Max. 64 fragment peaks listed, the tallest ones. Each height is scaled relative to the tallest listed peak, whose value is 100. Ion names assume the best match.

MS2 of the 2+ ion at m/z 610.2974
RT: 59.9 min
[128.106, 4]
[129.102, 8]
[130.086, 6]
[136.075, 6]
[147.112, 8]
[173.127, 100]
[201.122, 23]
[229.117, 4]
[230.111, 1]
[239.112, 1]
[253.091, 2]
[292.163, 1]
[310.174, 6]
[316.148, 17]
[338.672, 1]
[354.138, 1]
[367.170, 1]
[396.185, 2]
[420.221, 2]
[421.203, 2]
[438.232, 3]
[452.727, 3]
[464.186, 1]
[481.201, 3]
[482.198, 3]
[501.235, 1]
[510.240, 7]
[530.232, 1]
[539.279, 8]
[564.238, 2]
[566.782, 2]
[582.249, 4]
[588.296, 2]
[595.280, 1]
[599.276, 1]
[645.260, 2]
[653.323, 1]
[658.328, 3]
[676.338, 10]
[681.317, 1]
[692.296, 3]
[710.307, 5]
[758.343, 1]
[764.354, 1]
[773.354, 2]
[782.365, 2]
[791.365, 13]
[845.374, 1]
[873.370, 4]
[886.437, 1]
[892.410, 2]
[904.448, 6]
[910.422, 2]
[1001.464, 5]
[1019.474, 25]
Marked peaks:
m/z 147.112: y(1)
m/z 310.174: y(2)
m/z 438.232: y(3)
m/z 539.279: y(4)
m/z 676.338: y(5)
m/z 338.672: y(5)^2+
m/z 791.365: y(6)
m/z 396.185: y(6)^2+
m/z 904.448: y(7)
m/z 452.727: y(7)^2+
m/z 1019.474: y(8)
m/z 510.240: y(8)^2+
m/z 566.782: y(9)^2+
m/z 201.122: b(2)
m/z 316.148: b(3)
m/z 681.317: b(6)
m/z 782.365: b(7)
m/z 910.422: b(8)
m/z 129.102: y(1)-H2O
m/z 130.086: y(1)-NH3
m/z 292.163: y(2)-H2O
m/z 420.221: y(3)-H2O
m/z 421.203: y(3)-NH3
m/z 658.328: y(5)-H2O
m/z 773.354: y(6)-H2O
m/z 886.437: y(7)-H2O
m/z 1001.464: y(8)-H2O
m/z 501.235: y(8)-H2O^2+
m/z 764.354: b(7)-H2O
m/z 892.410: b(8)-H2O
m/z 173.127: a(2)
m/z 653.323: a(6)
m/z 229.117: int. ID
m/z 230.111: int. TQ
m/z 239.112: int. HT
m/z 253.091: int. DH
m/z 354.138: int. DHT
m/z 367.170: int. HTQ
m/z 481.201: int. DIDH
m/z 482.198: int. DHTQ
m/z 530.232: int. HTQY
m/z 136.075: imm Y
Peptide call: SIDIDHTQYK
How sure: 0.99
Elemental formula: C53H82N14O19
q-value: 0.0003
Precursor neutral mass: 1218.580 Da
Residues whose order the peaks leave open: none

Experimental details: This sample is of Mus musculus origin. The protease used was trypsin. The peptide ions were fragmented by HCD; the mass spectrometer was Q Exactive HF.